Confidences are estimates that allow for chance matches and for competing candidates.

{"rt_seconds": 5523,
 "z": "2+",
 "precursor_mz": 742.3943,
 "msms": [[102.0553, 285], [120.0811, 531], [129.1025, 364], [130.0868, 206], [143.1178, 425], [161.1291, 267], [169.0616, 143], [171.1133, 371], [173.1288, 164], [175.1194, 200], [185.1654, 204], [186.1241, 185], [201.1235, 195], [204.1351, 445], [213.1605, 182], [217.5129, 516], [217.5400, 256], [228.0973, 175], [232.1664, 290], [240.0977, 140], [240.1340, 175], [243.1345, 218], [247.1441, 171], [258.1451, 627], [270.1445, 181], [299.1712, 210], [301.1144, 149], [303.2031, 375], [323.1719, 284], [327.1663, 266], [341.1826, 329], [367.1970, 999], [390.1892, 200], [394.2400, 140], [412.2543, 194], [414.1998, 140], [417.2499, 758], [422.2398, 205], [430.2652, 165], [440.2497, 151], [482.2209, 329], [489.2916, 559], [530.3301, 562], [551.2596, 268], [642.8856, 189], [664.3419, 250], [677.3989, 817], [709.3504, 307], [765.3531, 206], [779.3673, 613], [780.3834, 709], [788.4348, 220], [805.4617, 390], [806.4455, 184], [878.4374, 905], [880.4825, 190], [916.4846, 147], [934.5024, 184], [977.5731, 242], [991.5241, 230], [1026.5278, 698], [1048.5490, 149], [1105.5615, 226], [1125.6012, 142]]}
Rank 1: not identified
Observed mass: 1482.774 Da

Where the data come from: Sample source (organism): Homo sapiens. The study maps RNA-binding proteins (the RBPome) of primary T helper cells by UV crosslinking followed by oligo-dT RNA interactome capture and orthogonal organic phase separation. This human RNA interactome capture subset compares UV-crosslinked with non-crosslinked CD4+ T cell blasts cultured under TH0 conditions from separate donors, plus one induced regulatory T cell sample. Recorded for this sample: material: CD4+ T helper cells (TH0 culture); treatment: UV crosslinking; extract: oligo-dT RNA interactome capture eluate, RNase treated. Digestion protease: trypsin. Data were collected with HCD fragmentation on Q Exactive HF.